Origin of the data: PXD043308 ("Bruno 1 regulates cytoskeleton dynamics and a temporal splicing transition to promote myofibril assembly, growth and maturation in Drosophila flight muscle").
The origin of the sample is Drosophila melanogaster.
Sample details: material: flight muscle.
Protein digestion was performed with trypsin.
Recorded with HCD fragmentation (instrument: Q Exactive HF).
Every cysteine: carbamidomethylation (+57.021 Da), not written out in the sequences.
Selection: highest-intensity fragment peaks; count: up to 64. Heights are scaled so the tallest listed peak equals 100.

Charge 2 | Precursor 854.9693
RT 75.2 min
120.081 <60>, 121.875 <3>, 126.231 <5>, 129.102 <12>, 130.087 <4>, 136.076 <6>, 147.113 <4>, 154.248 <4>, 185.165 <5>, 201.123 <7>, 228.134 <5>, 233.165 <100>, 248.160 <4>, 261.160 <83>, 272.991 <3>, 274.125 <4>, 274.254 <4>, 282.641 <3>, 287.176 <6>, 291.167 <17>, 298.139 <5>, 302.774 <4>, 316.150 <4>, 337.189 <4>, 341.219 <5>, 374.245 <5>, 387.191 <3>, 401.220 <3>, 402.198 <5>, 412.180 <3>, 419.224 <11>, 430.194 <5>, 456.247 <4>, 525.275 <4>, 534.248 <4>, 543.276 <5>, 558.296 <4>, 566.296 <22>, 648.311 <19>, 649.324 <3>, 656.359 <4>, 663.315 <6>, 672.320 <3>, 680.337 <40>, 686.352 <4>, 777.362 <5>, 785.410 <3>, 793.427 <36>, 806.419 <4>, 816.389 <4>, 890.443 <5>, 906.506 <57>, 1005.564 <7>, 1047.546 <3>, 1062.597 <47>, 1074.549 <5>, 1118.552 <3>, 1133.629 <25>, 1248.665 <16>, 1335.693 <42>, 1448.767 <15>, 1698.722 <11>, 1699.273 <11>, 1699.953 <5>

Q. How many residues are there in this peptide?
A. Length: 16 residues.

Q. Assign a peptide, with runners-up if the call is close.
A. FLLSDAGVLLNFQGSK
Assignment confidence: very high, 99%

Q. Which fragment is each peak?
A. 120.081 (immonium F), 129.102 (y1-H2O), 130.087 (y1-NH3), 147.113 (y1), 201.123 (internal-LS), 228.134 (internal-LN), 233.165 (a2), 261.160 (b2), 291.167 (y3), 298.139 (internal-LSD-H2O), 316.150 (internal-LSD), 341.219 (internal-LLN), 374.245 (b3), 387.191 (internal-LSDA), 401.220 (y4-H2O), 402.198 (y4-NH3), 419.224 (y4), 558.296 (b5-H2O), 566.296 (y5), 663.315 (y6-NH3), 680.337 (y6), 686.352 (b7-H2O), 785.410 (b8-H2O), 793.427 (y7), 906.506 (y8), 1005.564 (y9), 1062.597 (y10), 1133.629 (y11), 1248.665 (y12), 1335.693 (y13), 1448.767 (y14)